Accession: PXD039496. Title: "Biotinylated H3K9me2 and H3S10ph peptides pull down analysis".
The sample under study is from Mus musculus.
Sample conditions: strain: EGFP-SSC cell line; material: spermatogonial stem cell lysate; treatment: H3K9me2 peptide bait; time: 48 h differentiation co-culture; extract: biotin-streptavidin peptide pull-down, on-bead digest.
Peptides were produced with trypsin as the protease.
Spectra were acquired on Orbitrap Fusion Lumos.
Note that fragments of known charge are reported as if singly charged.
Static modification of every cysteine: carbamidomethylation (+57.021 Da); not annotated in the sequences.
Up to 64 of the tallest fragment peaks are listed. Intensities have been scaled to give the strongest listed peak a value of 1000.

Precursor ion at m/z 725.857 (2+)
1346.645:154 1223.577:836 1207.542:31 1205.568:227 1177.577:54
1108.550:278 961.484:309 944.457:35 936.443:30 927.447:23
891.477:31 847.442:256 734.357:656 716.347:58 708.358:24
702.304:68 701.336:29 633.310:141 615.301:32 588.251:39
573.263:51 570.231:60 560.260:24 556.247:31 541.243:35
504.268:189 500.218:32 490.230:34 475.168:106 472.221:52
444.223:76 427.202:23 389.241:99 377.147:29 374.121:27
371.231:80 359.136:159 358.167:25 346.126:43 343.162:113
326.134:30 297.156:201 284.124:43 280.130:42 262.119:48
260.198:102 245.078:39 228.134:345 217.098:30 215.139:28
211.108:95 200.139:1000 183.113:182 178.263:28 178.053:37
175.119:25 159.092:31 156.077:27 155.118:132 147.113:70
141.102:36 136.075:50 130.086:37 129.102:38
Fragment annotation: {"147.113": "y1", "260.198": "y2", "389.241": "y3", "504.268": "y4", "633.310": "y5", "734.357": "y6", "847.442": "y7", "961.484": "y8", "1108.550": "y9", "1223.577": "y10", "228.134": "b2", "343.162": "b3", "490.230": "b4", "129.102": "y1-18", "130.086": "y1-17", "371.231": "y3-18", "615.301": "y5-18", "716.347": "y6-18", "944.457": "y8-17", "1205.568": "y10-18", "211.108": "b2-17", "326.134": "b3-17", "472.221": "b4-18", "200.139": "a2", "215.139": "internal IT", "245.078": "internal ED", "262.119": "internal FN", "346.126": "internal TED", "359.136": "internal S(fo)FN-18", "374.121": "internal EDE", "377.147": "internal S(fo)FN", "475.168": "internal TEDE"}
First choice: NLS(fo)FNITEDELK
Estimated probability: 0.90
Could also be: none
PTMs: formylation on S3
Molecular formula: C63H99N15O24
Calculated mass: 1449.6987 Da
Matched intensity: 77%
Protein: Nucleolin (Ncl, P09405)
Taxon: Mus musculus
Residues the ladder does not order: N1-L2